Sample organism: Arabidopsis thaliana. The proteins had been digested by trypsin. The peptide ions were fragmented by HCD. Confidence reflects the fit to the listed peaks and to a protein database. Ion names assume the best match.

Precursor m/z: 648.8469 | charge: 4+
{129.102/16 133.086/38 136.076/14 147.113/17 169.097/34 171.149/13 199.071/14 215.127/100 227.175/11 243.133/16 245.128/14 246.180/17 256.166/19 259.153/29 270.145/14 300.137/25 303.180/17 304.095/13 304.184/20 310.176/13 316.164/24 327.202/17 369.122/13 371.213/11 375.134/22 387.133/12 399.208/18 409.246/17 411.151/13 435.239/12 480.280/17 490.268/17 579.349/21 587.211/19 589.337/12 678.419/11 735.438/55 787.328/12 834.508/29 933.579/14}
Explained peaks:
- y1, 147.113
- y2, 246.180
- y3, 409.246
- y4, 480.280
- y5, 579.349
- y6, 678.419
- y7, 735.438
- y8, 834.508
- y9, 933.579
- y1-H2O, 129.102
- b3-H2O, 387.133
- b5-H2O, 587.211
- b7-H2O, 787.328
- VVG internal, 256.166
- TPA internal, 270.145
- PAM internal, 300.137
- GVVA internal, 327.202
- C(pam)EA internal, 375.134
- PAMV internal, 399.208
- Imm-Y, 136.076
Proposed peptide: ETC(pam)EAVTIIETPAMVVVGVVAYVK - 0.40